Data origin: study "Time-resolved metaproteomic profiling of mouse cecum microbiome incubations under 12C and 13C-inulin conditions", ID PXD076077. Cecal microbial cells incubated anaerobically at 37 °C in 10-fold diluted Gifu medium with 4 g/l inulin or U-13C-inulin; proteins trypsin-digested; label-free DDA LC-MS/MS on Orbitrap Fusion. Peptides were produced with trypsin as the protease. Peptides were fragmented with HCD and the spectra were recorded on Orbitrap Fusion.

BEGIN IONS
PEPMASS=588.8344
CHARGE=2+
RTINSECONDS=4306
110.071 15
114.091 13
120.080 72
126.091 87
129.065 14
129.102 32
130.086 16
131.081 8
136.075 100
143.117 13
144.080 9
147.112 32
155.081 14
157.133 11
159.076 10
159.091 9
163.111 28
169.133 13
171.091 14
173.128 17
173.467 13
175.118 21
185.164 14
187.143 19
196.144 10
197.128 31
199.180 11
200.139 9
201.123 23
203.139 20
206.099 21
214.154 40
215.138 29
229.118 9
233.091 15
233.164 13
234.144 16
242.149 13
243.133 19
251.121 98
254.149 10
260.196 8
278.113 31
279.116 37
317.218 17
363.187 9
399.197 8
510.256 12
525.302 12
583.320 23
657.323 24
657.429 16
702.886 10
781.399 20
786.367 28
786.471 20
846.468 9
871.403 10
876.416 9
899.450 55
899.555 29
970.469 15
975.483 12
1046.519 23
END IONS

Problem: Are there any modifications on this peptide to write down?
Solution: No, there is none to report.

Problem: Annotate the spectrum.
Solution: 129.102 y1-H2O; 130.086 y1-NH3; 136.075 imm(Y); 147.112 y1; 260.196 y2; 278.113 b2; 317.218 y3; 657.429 y6; 786.471 y7; 899.555 y8

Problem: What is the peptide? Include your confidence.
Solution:
  YNLENLLGIK - very strong, 99%
Probable co-eluting peptide: MFLEFFESK (2+), giving 234.144 y2; 279.116 b2; 363.187 y3; 510.256 y4; 657.323 y5; 786.367 y6; 899.450 y7; 1046.519 y8